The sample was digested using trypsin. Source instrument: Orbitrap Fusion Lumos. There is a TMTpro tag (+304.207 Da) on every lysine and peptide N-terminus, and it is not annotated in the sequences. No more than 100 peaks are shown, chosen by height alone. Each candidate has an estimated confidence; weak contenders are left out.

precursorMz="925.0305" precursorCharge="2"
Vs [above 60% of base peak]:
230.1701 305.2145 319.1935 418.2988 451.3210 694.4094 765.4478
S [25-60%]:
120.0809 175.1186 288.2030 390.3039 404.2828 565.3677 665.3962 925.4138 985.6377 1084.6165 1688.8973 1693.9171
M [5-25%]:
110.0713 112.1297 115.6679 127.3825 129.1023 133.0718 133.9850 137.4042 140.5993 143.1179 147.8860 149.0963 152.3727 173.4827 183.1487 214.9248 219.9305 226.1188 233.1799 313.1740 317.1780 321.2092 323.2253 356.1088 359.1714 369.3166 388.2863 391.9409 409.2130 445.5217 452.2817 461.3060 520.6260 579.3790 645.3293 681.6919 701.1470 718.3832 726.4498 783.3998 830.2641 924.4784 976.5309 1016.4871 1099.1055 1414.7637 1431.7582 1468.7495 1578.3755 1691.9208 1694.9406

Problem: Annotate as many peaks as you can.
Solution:
120.0809: immonium F
305.2145: cleaved tag
359.1714: internal PNF
390.3039: a1
418.2988: b1
451.3210: y1
565.3677: b2
579.3790: y2
694.4094: b3
726.4498: y3
765.4478: b4
1084.6165: y6
1431.7582: y9

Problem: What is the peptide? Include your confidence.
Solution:
1) LFEAPNFFQK, secure